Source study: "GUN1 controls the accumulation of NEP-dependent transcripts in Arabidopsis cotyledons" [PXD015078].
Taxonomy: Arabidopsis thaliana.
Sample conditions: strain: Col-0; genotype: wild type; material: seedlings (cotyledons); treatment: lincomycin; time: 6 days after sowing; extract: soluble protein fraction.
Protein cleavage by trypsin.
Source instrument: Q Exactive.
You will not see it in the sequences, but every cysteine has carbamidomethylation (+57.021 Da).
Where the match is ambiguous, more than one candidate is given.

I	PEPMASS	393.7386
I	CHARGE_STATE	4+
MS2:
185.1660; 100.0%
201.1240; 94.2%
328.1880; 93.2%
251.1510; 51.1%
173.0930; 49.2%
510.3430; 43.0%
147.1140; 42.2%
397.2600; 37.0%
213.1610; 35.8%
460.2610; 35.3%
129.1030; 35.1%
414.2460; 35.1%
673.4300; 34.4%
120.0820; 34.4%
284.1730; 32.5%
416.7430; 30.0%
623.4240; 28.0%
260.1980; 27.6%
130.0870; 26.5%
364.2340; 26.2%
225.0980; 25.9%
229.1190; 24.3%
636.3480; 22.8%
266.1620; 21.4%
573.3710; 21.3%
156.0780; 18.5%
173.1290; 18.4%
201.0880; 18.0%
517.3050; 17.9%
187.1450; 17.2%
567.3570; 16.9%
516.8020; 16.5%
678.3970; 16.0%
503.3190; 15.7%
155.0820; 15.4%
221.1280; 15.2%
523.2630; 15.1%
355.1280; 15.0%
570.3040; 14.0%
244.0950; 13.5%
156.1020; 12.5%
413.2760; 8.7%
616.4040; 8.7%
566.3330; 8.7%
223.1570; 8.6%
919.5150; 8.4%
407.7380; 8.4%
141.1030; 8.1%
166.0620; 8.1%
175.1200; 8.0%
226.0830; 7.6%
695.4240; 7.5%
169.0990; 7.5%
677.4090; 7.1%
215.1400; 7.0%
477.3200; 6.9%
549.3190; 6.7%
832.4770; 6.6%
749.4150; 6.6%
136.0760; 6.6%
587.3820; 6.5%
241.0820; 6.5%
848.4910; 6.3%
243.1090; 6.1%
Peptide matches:
1. IVDIVLSHQGIIHK - confident
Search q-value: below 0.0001
Precursor neutral mass: 1570.925 Da
Stretches of unproven order: I1-V2
Peak labels: 129.10 -> y1-18, 130.09 -> y1-17, 147.11 -> y1, 185.17 -> a2, 213.16 -> b2, 266.16 -> y2-18, 284.17 -> y2, 328.19 -> b3, 364.23 -> IIH internal, 397.26 -> y3, 413.28 -> IVLS internal, 416.74 -> y7(2+), 460.26 -> y8(2+), 510.34 -> y4, 516.80 -> y9(2+), 517.31 -> y9(2+)+i, 566.33 -> y10(2+), 567.36 -> y5, 678.40 -> y6-17, 695.42 -> y6, 832.48 -> y7, 919.52 -> y8